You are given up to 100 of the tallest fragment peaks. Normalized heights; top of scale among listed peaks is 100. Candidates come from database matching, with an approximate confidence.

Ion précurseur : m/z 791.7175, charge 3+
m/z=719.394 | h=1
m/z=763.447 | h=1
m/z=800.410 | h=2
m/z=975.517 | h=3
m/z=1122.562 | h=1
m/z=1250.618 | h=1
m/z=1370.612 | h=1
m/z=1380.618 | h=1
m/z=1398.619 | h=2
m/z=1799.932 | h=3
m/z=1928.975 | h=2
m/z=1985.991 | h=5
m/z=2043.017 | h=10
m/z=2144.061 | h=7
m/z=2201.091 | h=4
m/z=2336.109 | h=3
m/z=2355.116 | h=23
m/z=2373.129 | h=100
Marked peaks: 2373.129 = prec, 2043.017 = y(18), 2144.061 = y(19), 1985.991 = y(17), 2201.091 = y(20), 1799.932 = y(15), 975.517 = y(8), 1928.975 = y(16), 1398.619 = b(14), 800.410 = y(13)^2+, 763.447 = y(6), 1380.618 = b(14)-H2O
Proposed sequence: GN[+0.9840]GTGGESIYGEKFPDENFLLK
Probability correct: 0.85
Could also be: another sequence or form (0.15)
Error: +5.7 ppm | Intensity explained: 82% | Cleavages seen: 9 of 21 | Neutral mass: 2372.131 Da | Stretches of unproven order: G1-N2, S8-I9, Y10-F14, P15-D16, E17-K22

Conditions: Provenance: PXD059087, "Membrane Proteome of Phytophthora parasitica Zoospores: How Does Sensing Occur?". The specimen is from Phytophthora nicotianae. Recorded for this sample: material: zoospore flagella membrane fraction; time: zoospore stage; medium: V8 liquid medium, then 2% water agar for 7 days, zoospores released in water; extract: membrane-enriched (Mem-PER), SDS-PAGE gel band in-gel tryptic digest. Enzymatic digestion was performed using trypsin. The peptides were measured on timsTOF Pro.